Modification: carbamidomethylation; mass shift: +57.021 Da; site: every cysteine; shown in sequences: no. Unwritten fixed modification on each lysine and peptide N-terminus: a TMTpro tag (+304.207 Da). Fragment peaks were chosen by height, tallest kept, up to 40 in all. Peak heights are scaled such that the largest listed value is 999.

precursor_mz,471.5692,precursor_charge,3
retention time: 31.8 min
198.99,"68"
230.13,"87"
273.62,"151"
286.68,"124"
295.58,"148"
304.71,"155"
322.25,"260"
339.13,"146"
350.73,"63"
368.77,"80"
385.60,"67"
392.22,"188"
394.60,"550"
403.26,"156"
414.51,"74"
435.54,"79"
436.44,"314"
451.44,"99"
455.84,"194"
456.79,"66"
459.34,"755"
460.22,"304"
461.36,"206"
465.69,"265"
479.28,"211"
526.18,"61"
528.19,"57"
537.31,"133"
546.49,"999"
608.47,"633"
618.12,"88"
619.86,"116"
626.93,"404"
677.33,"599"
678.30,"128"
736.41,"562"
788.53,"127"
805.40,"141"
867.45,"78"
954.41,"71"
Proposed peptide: SSEQMSHFR
Match probability: 0.99
Formula: C53[13C]7H94N16[15N]2O19S | Theoretical neutral mass: 1411.6839 Da | Share of listed intensity explained: 69% | Bonds covered: 8 of 8 | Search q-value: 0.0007 | Protein's organism: Mus musculus | Neutral mass: 1411.686 Da | Residues whose order the peaks leave open: none
Identified fragments:
230.13: y3++
273.62: y4++
304.71: b3++
322.25: y2
339.13: y5++
368.77: b4++
392.22: b1
403.26: y6++
459.34: y3
460.22: y3 13C
465.69: precursor-H2O+++
479.28: b2
537.31: b7-H2O++
546.49: b7++
608.47: b3
619.86: b8++
677.33: y5
678.30: y5 13C
736.41: b4
805.40: y6
867.45: b5
954.41: b6

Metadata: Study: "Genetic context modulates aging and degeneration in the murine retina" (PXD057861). In terms of species, the sample is from Mus musculus. Sample conditions: material: retina; mixed conditions: nine mouse strains at 4, 12 and 18 months, both sexes, plus pooled carrier channel. Cleavage enzyme: trypsin. Measured on Orbitrap Eclipse (CID). Low-resolution MS/MS; allow 0.5 m/z on fragment masses.